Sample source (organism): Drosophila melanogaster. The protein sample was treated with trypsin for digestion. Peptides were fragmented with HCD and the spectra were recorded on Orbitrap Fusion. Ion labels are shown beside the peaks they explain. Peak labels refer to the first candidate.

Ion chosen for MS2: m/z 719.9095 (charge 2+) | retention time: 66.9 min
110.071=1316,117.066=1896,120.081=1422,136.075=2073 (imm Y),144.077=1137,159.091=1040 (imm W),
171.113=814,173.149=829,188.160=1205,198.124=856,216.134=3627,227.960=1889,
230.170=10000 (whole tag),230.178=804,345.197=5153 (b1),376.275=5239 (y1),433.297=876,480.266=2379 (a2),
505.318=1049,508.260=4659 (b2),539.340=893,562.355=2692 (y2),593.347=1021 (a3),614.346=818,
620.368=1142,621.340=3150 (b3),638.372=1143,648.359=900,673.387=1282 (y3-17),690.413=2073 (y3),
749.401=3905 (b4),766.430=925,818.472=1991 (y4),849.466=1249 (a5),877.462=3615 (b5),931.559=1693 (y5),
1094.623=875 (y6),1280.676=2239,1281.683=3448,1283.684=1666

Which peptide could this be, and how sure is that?
(+229.16)-DYLQQWK(+229.16)
Probability correct: 99%

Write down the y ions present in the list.
y1, y2, y3, y4, y5 and y6.

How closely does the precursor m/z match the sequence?
The deviation from the calculated m/z of 719.9084 is +1.6 ppm.